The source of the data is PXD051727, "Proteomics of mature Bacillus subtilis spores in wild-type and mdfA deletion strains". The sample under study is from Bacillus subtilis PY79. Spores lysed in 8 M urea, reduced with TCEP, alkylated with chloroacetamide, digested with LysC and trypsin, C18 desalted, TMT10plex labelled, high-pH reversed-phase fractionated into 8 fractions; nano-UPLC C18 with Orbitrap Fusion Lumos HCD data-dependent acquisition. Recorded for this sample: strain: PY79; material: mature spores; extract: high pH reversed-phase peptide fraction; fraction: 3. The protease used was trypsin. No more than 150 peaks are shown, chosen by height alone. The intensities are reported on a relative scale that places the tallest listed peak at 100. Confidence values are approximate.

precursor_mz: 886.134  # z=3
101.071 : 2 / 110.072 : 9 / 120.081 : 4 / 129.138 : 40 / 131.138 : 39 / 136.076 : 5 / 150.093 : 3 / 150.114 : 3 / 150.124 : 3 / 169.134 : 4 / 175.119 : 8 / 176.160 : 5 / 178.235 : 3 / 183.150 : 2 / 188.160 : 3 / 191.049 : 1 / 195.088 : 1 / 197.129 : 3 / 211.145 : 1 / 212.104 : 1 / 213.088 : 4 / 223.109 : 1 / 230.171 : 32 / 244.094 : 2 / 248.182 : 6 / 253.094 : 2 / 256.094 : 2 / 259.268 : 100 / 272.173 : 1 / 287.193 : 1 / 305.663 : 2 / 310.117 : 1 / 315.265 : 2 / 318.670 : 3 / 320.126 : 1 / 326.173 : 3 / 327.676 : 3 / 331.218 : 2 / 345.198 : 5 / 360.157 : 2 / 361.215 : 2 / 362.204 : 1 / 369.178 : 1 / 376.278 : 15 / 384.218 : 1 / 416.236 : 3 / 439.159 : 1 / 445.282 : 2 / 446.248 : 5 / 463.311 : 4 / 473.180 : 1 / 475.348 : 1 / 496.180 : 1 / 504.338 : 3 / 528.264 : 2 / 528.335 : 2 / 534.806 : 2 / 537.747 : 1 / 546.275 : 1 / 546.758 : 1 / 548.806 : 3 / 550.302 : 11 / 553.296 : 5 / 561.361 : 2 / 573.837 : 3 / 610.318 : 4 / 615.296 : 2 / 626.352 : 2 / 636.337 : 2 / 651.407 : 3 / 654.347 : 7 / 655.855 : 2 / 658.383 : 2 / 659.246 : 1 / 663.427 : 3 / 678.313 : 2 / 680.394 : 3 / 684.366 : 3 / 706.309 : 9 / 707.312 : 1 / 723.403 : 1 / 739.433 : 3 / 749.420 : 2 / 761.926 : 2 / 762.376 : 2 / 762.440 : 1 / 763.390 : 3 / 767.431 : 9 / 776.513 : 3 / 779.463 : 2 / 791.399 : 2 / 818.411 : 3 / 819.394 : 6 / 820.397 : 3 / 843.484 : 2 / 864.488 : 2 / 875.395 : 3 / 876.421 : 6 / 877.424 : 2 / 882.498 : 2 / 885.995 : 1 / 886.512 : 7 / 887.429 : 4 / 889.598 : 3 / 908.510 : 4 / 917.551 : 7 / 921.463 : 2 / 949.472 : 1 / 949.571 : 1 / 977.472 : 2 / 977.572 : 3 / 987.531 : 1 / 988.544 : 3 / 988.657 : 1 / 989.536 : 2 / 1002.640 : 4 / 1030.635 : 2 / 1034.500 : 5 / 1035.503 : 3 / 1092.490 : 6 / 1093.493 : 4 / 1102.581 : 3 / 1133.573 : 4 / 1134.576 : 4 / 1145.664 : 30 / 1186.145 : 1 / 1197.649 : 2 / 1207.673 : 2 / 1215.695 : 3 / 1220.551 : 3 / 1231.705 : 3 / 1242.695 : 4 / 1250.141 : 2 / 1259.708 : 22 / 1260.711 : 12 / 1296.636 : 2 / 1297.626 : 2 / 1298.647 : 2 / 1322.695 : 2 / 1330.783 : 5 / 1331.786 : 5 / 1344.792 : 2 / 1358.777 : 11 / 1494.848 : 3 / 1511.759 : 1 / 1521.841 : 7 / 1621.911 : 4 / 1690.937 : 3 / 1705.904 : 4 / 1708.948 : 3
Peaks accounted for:
376.278,y1 +K[+229.1629]
504.338,y2 +Q
651.407,y3 +F
779.463,y4 +Q
908.510,y5 +E
1207.673,y8 +ADI
1322.695,y9 +D
287.193,b1 +[+229.1629]-G
416.236,b2 +E
553.296,b3 +H
654.347,b4 +T
327.676,b4(2+)
767.431,b5 +L
384.218,b5(2+)
864.488,b6 +P
977.572,b7 +I
1197.649,b9 +YG
818.411,b13(2+)
762.440,y4-17
446.248,y5-17(2+)
636.337,b4-18
318.670,b4-18(2+)
749.420,b5-18
626.352,a4
739.433,a5
949.571,a7
101.071,imm(Q)
110.072,imm(H)
120.081,imm(F)
136.076,imm(Y)
230.171,whole tag
129.138,tag reporter
131.138,tag reporter
Assignment: [+229.1629]-GEHTLPIYGHDADIEQFQK[+229.1629] (prob. 99%)
Molecular formula: C114[13C]8H184N28[15N]2O36
Intensity explained: 31%
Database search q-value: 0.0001
Protein: Probable metallo-hydrolase YhfI (yhfI, O07607)
Protein's organism: Bacillus subtilis
Observed mass: 2655.380 Da